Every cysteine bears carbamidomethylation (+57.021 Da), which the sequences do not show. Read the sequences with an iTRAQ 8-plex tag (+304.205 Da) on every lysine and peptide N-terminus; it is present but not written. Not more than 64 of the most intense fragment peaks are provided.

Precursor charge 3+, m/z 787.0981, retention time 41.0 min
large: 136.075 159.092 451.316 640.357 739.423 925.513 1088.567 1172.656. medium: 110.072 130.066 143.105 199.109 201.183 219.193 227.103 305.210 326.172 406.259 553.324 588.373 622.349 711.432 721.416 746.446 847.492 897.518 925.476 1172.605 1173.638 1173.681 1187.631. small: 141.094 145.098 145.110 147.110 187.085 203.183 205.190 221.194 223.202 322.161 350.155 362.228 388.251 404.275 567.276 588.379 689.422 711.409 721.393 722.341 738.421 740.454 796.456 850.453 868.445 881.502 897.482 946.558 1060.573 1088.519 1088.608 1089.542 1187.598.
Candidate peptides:
1) TFSVWYVPEVTGTHK (prob. 99%)
Modified residues: only the fixed ones | Molecular formula: C97[13C]14H167N25[15N]2O29 | Monoisotopic mass: 2358.2833 Da | Precursor mass error: -4.6 ppm | Matched intensity: 70% | Cleavages seen: 13 of 14 | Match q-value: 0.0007 | From protein: Calponin-homology (CH) domain-containing protein (FLNA, A0ABI7VSR4) | Species: Felis catus | Observed mass: 2358.272 Da | Order not fixed by the main ion series: P8-E9
Ion assignments: 739.423 (b4) | 925.513 (b5) | 1172.656 (y8) | 159.092 (imm W) | 640.357 (b3) | 1088.567 (b6) | 136.075 (imm Y) | 451.316 (y1) | 227.103 (internal PE) | 721.416 (b4-H2O) | 622.349 (b3-H2O) | 847.492 (y5) | 406.259 (b1) | 711.432 (a4) | 1187.631 (b7) | 553.324 (b2) | 746.446 (y4) | 110.072 (imm H) | 305.210 (tag ion) | 326.172 (internal VPE) | 588.379 (y2) | 689.422 (y3) | 946.558 (y6) | 1060.573 (a6)

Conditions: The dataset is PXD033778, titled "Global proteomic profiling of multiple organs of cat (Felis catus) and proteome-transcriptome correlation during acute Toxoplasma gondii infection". The sample was taken from Felis catus. Sample details: time: 7 days post-infection. The protein sample was treated with trypsin for digestion. Measured on TripleTOF 5600.